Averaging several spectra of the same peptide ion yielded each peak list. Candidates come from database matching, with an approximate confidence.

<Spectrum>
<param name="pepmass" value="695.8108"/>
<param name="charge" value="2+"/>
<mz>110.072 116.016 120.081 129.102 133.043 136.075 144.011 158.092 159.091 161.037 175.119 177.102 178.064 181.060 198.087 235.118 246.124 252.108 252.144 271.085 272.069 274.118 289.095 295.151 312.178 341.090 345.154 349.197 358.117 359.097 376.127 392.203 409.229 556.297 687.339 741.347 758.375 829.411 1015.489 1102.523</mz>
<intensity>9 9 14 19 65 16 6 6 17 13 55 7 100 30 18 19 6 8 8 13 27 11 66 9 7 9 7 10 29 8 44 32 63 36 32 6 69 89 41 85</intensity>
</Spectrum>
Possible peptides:
- C(+57.02)QSWAAMFPHR (prob. 99%)
Theoretical neutral mass: 1389.6070 Da
Bonds covered: 9 of 10
Order not shown by the fragments: C1-Q2
Interpreted peaks: 175.119 y1, 312.178 y2, 409.229 y3, 556.297 y4, 687.339 y5, 758.375 y6, 829.411 y7, 1015.489 y8, 1102.523 y9, 289.095 b2, 376.127 b3, 158.092 y1-NH3, 295.151 y2-NH3, 392.203 y3-NH3, 741.347 y6-NH3, 271.085 b2-H2O, 272.069 b2-NH3, 358.117 b3-H2O, 359.097 b3-NH3, 133.043 a1, 235.118 internal PH, 246.124 internal SW-CO, 274.118 internal SW, 345.154 internal SWA, 110.072 imm(H), 120.081 imm(F), 159.091 imm(W)

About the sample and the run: Origin (species): Mus musculus. The technique used to fragment the peptides was HCD.